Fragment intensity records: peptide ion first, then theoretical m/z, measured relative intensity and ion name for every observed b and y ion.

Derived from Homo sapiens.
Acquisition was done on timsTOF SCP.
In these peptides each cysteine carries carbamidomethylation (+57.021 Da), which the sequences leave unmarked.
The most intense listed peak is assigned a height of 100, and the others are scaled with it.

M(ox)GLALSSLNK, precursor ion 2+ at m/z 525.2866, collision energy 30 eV
261.156	75	y2
318.148	75	b3
374.240	39	y3
389.185	60	b4
461.272	41	y4
502.269	50	b5
548.304	100	y5
661.388	45	y6
732.425	82	y7
845.509	5	y8
902.531	47	y9

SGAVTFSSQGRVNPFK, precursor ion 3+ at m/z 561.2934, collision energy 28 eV
216.098	32	b3
315.166	11	b4
391.234	18	y3
409.238	60	y7^2
416.214	28	b5
505.277	25	y4
516.783	34	y9^2
539.767	17	b11^2
560.299	34	y10^2
633.833	44	y11^2
684.357	100	y12^2
733.891	21	y13^2
769.410	33	y14^2
797.920	45	y15^2
817.468	38	y7
945.526	12	y8
1032.558	6	y9
1119.591	27	y10

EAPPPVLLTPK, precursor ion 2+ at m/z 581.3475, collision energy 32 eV
345.213	28	y3
571.381	68	y5
670.450	23	y6
767.503	100	y7
817.482	18	b8
864.555	44	y8
961.608	38	y9

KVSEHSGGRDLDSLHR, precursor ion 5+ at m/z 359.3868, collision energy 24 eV
312.178	83	y2
425.262	61	y3
512.294	74	y4
563.292	64	y10^2
606.808	100	y11^2
627.321	87	y5
740.405	71	y6
1011.533	37	y8

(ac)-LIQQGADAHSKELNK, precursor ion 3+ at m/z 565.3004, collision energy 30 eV
252.145	12	y4^2
261.156	25	y2
374.240	15	y3
503.282	10	y4
582.325	12	b5
596.309	40	b11^2
660.831	100	b12^2
713.358	13	y13^2
717.373	31	b13^2
768.389	11	b7
769.900	15	y14^2
774.394	26	b14^2
926.505	15	y8
1320.654	13	b12

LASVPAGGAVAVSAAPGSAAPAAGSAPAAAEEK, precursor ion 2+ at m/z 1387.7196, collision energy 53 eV
371.229	75	b4
405.198	72	y3
476.235	100	y4
539.319	41	b6
547.272	78	y5
653.362	46	b8
715.362	87	y7
724.399	87	b9
786.399	41	y8
823.467	52	b10
873.431	29	y9
894.504	33	b11
930.453	58	y10
993.573	14	b12
1001.490	57	y11
1080.605	47	b13
1151.642	60	b14
1169.580	41	y13
1222.679	27	b15
1463.785	38	b18
1552.760	13	y18
1605.859	24	b20
1623.797	35	y19

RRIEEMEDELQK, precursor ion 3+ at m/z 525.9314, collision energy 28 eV
388.255	26	y3
517.298	11	y4
530.248	63	b8^2
594.769	100	b9^2
632.325	20	y5
651.311	44	b10^2
715.341	32	b11^2
892.408	18	y7

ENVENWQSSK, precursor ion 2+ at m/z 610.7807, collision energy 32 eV
321.177	100	y3
449.235	61	y4
472.204	61	b4
635.315	95	y5
749.358	33	y6
878.400	7	y7
900.385	65	b7
977.469	61	y8
1091.512	52	y9